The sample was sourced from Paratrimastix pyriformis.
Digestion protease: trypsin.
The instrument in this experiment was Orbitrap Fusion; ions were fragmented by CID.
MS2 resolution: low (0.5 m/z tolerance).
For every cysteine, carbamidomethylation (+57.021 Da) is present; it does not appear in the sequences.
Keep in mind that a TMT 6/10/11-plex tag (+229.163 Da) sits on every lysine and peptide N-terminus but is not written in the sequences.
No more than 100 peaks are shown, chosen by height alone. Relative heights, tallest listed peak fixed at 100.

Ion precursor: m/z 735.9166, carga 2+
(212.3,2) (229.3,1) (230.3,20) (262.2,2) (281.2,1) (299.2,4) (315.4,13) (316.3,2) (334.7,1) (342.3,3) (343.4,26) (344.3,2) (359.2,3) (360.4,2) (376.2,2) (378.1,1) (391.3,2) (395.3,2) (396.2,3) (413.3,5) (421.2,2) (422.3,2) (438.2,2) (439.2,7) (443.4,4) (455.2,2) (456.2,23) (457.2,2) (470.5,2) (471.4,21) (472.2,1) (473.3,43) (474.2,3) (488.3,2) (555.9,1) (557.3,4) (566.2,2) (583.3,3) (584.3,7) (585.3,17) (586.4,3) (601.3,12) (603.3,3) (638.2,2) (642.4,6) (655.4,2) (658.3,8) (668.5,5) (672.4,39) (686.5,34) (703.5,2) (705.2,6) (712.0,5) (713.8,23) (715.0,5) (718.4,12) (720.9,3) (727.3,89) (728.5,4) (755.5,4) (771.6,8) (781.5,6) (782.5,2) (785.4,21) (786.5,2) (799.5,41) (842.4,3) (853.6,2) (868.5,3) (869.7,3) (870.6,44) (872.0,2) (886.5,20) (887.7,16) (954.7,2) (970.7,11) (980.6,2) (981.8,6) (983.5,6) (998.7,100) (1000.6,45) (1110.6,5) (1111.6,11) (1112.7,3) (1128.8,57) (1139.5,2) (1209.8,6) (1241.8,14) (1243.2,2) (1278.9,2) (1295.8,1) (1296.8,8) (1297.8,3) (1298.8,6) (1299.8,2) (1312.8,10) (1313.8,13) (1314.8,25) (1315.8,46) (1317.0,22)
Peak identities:
262.2 y2
315.4 a1
343.4 b1
359.2 y3-NH3
376.2 y3
443.4 a2
455.2 y4-H2O
456.2 y4-NH3
457.2 y4-NH3 iso1
471.4 b2
472.2 b2 iso1
473.3 y4
474.2 y4 iso1
583.3 y5-H2O
584.3 y5-NH3
585.3 b3
586.4 b3 iso1
601.3 y5
655.4 y6-NH3
668.5 b4-H2O
672.4 y6
686.5 b4
727.3 p-H2O++
771.6 a5
781.5 b5-H2O
785.4 y7
786.5 y7 iso1
799.5 b5
853.6 b6-NH3
868.5 y8-H2O
870.6 b6
886.5 y8
970.7 a7
980.6 b7-H2O
983.5 y9-NH3
998.7 b7
1000.6 y9
1110.6 y10-H2O
1111.6 y10-NH3
1112.7 y10-NH3 iso1
1128.8 y10
1209.8 b9
1296.8 b10
1297.8 b10 iso1
Match: LQNTIAQPNSR 99%
Mods: only the fixed ones; Formula: C59[13C]4H108N19[15N]O20; Theoretical neutral mass: 1469.8153 Da; Cleavages seen: 10 of 10; Neutral mass: 1469.819 Da